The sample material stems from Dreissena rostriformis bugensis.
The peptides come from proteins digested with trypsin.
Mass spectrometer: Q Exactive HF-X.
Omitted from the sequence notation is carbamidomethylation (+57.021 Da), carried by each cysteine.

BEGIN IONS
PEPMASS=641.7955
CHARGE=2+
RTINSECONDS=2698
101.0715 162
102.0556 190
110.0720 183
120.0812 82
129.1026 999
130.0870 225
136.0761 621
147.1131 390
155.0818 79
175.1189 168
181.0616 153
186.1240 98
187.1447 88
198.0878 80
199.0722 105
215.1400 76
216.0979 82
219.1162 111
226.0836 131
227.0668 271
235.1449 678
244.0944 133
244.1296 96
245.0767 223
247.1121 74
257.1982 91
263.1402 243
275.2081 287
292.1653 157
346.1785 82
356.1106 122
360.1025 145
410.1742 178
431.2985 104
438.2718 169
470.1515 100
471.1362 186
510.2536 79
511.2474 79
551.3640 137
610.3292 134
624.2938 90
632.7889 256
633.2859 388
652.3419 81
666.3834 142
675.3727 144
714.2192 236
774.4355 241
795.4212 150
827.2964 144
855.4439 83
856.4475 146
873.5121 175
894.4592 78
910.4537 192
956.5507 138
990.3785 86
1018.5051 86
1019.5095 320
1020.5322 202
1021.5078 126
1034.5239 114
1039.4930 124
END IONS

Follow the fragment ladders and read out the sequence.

The precursor is at m/z 641.7955, its charge is 2+, and its neutral mass is 1281.576 Da.

y fragments, read from the C-terminus, starting with one water and one proton (19.018):
y1 147.1131: +128.0953 = K
y2 275.2081: +128.0950 = K
y3 438.2718: +163.0637 = Y
y5 666.3834: +228.1116 = a gap that fits D + L/I, or E + V, or M + P (order open)
y6 795.4212: +129.0378 = E
y7 910.4537: +115.0325 = D
y8 1039.4930: +129.0393 = E
What is left from the last y ion to MH+: 243.09 = a gap that fits D + Q, or E + N, or G + W (order open)

Sequence with mass gaps: [243.09]EDE[228.1116]YKK.

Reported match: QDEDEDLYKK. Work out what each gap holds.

243.09 Da is QD, whose residues add up to 243.086.
228.1116 Da is DL, whose residues add up to 228.111.
Calculated mass 1281.572 Da; observed 1281.576 Da.

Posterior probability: 99%
Identified fragments:
101.0715  a1
102.0556  immonium E
129.1026  y1-H2O
130.0870  y1-NH3
136.0761  immonium Y
147.1131  y1
216.0979  a2
226.0836  b2-H2O
227.0668  b2-NH3
244.0944  b2
245.0767  DE internal
257.1982  y2-H2O
275.2081  y2
292.1653  YK internal
356.1106  b3-NH3
360.1025  DED internal
438.2718  y3
470.1515  b4-H2O
471.1362  b4-NH3
511.2474  y8-H2O 2+
632.7889  parent-H2O 2+
633.2859  parent-NH3 2+
666.3834  y5
714.2192  b6-H2O
795.4212  y6
910.4537  y7
990.3785  b8-H2O
1039.4930  y8